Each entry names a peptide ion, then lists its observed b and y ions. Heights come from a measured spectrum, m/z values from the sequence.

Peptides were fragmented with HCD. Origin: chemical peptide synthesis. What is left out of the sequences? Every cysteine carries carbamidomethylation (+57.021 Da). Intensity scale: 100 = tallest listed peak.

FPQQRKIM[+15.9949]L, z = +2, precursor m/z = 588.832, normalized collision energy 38
[132.1019,11] "y1"
[245.1284,21] "b2"
[279.1373,40] "y2"
[373.1870,10] "b3"
[392.2214,6] "y3"
[393.2245,14] "b6^2"
[449.7665,38] "b7^2"
[466.7709,11] "y7^2"
[515.2973,100] "y8^2"
[523.2842,10] "b8^2"
[657.3467,8] "b5"
[676.4174,8] "y5"
[785.4417,43] "b6"
[804.4760,32] "y6"
[898.5258,22] "b7"
[932.5346,56] "y7"
[1029.5874,27] "y8"

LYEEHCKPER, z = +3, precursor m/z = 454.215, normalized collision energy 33
[175.1190,15] "y1"
[277.1547,5] "b2"
[304.1616,1] "y2"
[345.1736,3] "y5^2"
[401.2143,34] "y3"
[413.7031,44] "y6^2"
[478.2244,20] "y7^2"
[529.3093,17] "y4"
[542.7457,46] "y8^2"
[624.2773,100] "y9^2"
[689.3399,34] "y5"
[826.3988,11] "y6"
[955.4414,7] "y7"

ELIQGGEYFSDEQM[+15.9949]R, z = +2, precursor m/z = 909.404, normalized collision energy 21
[175.1190,8] "y1"
[243.1339,40] "b2"
[322.1544,9] "y2"
[356.2180,24] "b3"
[450.2129,13] "y3"
[484.2766,25] "b4"
[541.2980,11] "b5"
[579.2555,13] "y4"
[598.3195,6] "b6"
[667.7695,2] "y11^2"
[694.2825,18] "y5"
[727.3621,20] "b7"
[731.7988,100] "y12^2"
[781.3145,59] "y6"
[788.3408,71] "y13^2"
[844.8829,3] "y14^2"
[890.4254,16] "b8"
[928.3829,47] "y7"
[1037.4939,12] "b9"
[1091.4463,38] "y8"
[1124.5259,3] "b10"
[1220.4888,9] "y9"
[1239.5529,3] "b11"
[1277.5103,19] "y10"
[1334.5317,62] "y11"
[1368.5955,3] "b12"
[1462.5903,19] "y12"
[1496.6539,1] "b13"
[1575.6744,2] "y13"
[1643.6893,1] "b14"

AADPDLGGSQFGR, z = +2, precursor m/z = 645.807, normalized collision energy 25
[143.0815,6] "b2"
[232.1404,2] "y2"
[258.1085,11] "b3"
[326.1641,4] "y6^2"
[379.2088,3] "y3"
[470.1881,3] "b5"
[507.2674,2] "y4"
[517.2567,100] "y10^2"
[574.7702,24] "y11^2"
[583.2722,13] "b6"
[594.2994,3] "y5"
[640.2937,3] "b7"
[651.3209,9] "y6"
[697.3151,1] "b8"
[708.3423,42] "y7"
[821.4265,11] "y8"
[936.4534,7] "y9"
[1033.5061,21] "y10"
[1148.5331,5] "y11"